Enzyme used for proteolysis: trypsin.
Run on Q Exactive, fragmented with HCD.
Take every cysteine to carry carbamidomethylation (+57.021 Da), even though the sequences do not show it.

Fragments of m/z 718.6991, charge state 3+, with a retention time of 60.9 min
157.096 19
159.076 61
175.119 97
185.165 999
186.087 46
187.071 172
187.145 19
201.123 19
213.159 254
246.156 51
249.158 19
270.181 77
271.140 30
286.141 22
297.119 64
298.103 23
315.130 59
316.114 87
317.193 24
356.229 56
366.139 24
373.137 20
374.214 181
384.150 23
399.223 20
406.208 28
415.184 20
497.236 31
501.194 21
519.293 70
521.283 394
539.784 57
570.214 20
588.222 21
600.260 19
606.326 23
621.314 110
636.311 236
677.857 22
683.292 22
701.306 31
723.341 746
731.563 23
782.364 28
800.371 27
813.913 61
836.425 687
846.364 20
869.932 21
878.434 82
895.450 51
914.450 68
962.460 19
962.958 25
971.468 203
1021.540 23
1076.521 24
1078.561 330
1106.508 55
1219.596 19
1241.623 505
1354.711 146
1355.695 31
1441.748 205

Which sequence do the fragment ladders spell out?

The precursor m/z of 718.6991 at charge 3+ translates to a neutral mass of 2153.075 Da.

y series read C-terminus first; origin at water plus a proton (19.018):
y1 175.119: +156.101 = R
y2 246.156: +71.037 = A
y3 317.193: +71.037 = A
y4 374.214: +57.021 = G
y5 521.283: +147.069 = F
y6 636.311: +115.028 = D
y7 723.341: +87.030 = S
y8 836.425: +113.084 = L/I
y(n) 1078.561: +242.136 = possibly E + L/I, or K + N
y(n) 1241.623: +163.062 = Y
y(n) 1354.711: +113.088 = L/I
y(n) 1441.748: +87.037 = S
From the last y ion to the whole peptide (MH+): 712.33 = an open gap

Take a proton (1.007) as the start and read the b series from the N-terminus:
b2 213.159: +212.152 = possibly L/I + V
b3 270.181: +57.022 = G
b4 399.223: +129.042 = E
b(n) 800.371: +401.148 = an open gap
b(n) 1076.521: +276.150 = possibly L/I + Y

b 399.223 plus y 1441.748 differs from the neutral mass plus two protons by 314.12 = possibly Q + W

What the steps support is {212.152}GE{314.12}SLY{242.136}LSDFGAAR; they leave the rest open. I and L are not distinguished.

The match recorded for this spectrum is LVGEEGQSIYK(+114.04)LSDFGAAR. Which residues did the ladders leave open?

- LV: calculated 212.152, observed 212.152
- EGQ: calculated 314.123, observed 314.12
- K(+114.04): calculated 242.138, observed 242.136
Peptide mass: 2153.075 Da (calculated).

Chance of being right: 0.99
Fragment annotation:
* 157.096 = internal-VG
* 159.076 = internal-GE-CO
* 175.119 = y1
* 185.165 = a2
* 186.087 = internal-GQ
* 187.071 = internal-GE
* 201.123 = internal-SI
* 213.159 = b2
* 246.156 = y2
* 270.181 = b3
* 286.141 = internal-VGE
* 297.119 = internal-EGQ-H2O
* 298.103 = internal-GEE-H2O
* 315.130 = internal-EGQ
* 316.114 = internal-GEE
* 317.193 = y3
* 356.229 = internal-K(+114.04)L
* 373.137 = internal-GEEG
* 374.214 = y4
* 399.223 = b4
* 406.208 = internal-YK(+114.04)
* 415.184 = internal-VGEE
* 519.293 = internal-IYK(+114.04)
* 521.283 = y5
* 539.784 = y9++
* 606.326 = internal-SIYK(+114.04)
* 621.314 = y10++
* 636.311 = y6
* 677.857 = y11++
* 723.341 = y7
* 782.364 = b8-H2O
* 800.371 = b8
* 813.913 = y14++
* 836.425 = y8
* 878.434 = y15++
* 895.450 = b9-H2O
* 962.460 = y17-H2O++
* 962.958 = y17-NH3++
* 971.468 = y17++
* 1076.521 = b10
* 1078.561 = y9
* 1241.623 = y10
* 1354.711 = y11
* 1441.748 = y12